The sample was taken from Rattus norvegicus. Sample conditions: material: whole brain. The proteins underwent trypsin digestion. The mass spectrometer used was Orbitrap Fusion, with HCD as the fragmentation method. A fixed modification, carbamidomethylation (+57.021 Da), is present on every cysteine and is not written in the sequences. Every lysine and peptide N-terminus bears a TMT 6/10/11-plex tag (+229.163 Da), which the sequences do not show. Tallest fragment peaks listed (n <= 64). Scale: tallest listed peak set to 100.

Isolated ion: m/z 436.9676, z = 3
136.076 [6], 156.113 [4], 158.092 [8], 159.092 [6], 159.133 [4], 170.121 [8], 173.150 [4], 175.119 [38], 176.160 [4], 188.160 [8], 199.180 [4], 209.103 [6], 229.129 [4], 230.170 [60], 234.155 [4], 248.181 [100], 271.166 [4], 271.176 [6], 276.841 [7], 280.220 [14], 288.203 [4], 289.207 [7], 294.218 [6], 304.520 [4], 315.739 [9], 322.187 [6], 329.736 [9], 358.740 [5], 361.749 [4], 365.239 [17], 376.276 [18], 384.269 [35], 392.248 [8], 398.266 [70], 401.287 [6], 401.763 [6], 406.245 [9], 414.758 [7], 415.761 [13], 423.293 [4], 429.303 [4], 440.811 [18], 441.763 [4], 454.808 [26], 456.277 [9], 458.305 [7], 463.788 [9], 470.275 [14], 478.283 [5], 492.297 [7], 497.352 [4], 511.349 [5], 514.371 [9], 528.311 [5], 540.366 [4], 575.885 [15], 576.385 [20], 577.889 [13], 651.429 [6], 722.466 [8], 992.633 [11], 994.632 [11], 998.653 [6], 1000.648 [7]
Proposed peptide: KAHLILR
ID confidence: 70%
Close rivals: KAHILLR, 15%; KAHLLLR, 15%
The I/L forms fit the peaks equally well.
Peak identities for the first candidate: 175.119: y1, 288.203: y2, 401.287: y3, 514.371: y4, 651.429: y5, 722.466: y6, 294.218: b1++, 329.736: b2++, 398.266: b3++, 454.808: b4++, 511.349: b5++, 158.092: y1-NH3, 271.176: y2-NH3, 322.187: int(AHL), 230.170: tag ion